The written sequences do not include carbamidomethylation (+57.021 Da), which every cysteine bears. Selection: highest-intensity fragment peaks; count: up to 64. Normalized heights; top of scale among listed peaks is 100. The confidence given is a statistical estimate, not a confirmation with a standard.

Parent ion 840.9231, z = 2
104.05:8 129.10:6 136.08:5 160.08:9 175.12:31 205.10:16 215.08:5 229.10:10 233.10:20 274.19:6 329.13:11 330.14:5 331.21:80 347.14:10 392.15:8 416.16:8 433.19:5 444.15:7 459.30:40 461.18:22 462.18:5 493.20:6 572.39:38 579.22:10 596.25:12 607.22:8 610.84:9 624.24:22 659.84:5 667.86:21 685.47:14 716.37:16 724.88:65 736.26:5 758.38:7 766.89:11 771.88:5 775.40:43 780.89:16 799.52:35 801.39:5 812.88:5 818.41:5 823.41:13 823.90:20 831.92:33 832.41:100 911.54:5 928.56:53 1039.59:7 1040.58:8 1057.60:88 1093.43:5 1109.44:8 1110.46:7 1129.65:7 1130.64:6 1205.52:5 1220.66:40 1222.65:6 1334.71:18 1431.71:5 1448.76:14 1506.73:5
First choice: MTNNYEENILKGVR
Est. probability: 99%
Precursor mass error: +0.9 ppm
Bonds covered: 13 of 13
What each peak is: 104.05: Imm-M; 136.08: Imm-Y; 175.12: y1; 205.10: a2; 215.08: b2-H2O; 229.10: NN internal; 233.10: b2; 274.19: y2; 329.13: b3-H2O; 330.14: TNN internal; 331.21: y3; 347.14: b3; 392.15: NNY internal; 433.19: a4; 444.15: b4-NH3; 459.30: y4; 461.18: b4; 493.20: TNNY internal; 572.39: y5; 596.25: a5; 607.22: b5-NH3; 610.84: y10 2+; 624.24: b5; 667.86: y11 2+; 685.47: y6; 716.37: y12-NH3 2+; 724.88: y12 2+; 736.26: b6-NH3; 766.89: y13-NH3 2+; 775.40: y13 2+; 799.52: y7; 831.92: precursor-H2O 2+; 832.41: precursor-NH3 2+; 911.54: y8-NH3; 928.56: y8; 1039.59: y9-H2O; 1040.58: y9-NH3; 1057.60: y9; 1205.52: b10-NH3; 1220.66: y10; 1334.71: y11; 1431.71: y12-NH3; 1448.76: y12; 1506.73: b13

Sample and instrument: Recorded for this sample: run type: standard. The fragments were produced by HCD. The peptides are synthetic standards.